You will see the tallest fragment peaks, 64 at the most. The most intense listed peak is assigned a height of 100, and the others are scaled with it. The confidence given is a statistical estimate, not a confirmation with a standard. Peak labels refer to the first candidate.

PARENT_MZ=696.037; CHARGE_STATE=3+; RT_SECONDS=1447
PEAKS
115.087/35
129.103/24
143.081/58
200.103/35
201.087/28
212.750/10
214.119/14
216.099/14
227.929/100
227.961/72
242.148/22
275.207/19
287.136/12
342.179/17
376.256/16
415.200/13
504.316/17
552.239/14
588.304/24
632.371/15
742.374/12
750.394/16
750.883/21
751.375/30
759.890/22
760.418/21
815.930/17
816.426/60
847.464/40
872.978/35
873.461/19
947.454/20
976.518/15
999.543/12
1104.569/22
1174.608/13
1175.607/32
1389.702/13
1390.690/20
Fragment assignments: [(115.09, "a2"), (129.10, "y1-H2O"), (143.08, "b2"), (200.10, "int AQ"), (214.12, "b3"), (216.10, "int QS"), (242.15, "int QL"), (275.21, "y2"), (287.14, "int SQA"), (342.18, "b4"), (376.26, "y3"), (504.32, "y4"), (588.30, "y11++"), (632.37, "y5"), (750.88, "y14-H2O++"), (751.38, "y14-NH3++"), (759.89, "y14++"), (760.42, "y7"), (816.43, "y15++"), (847.46, "y8"), (872.98, "y16++"), (976.52, "y9"), (1104.57, "y10"), (1175.61, "y11"), (1390.69, "y13")]
Sequences that fit:
1. AAAQLLQSQAQQ(deam)SGAQQTKK (prob. 85%)
2. AAAQLLQSQAQ(deam)QSGAQQTKK (prob. 15%)
The site of the modification is ambiguous.
Mods: deamidation on Q12
Matched intensity: 64%
Backbone bonds with an ion: 15 of 19
Neutral mass: 2085.089 Da
Order not fixed by the main ion series: S8-Q9, G14-A15

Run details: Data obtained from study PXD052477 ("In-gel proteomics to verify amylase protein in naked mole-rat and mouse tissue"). Species in the dataset: Mus musculus and Heterocephalus glaber. Experimental condition: extract: in-gel tryptic digest. The digestion used trypsin. The instrument in this experiment was Orbitrap Exploris 480; ions were fragmented by HCD.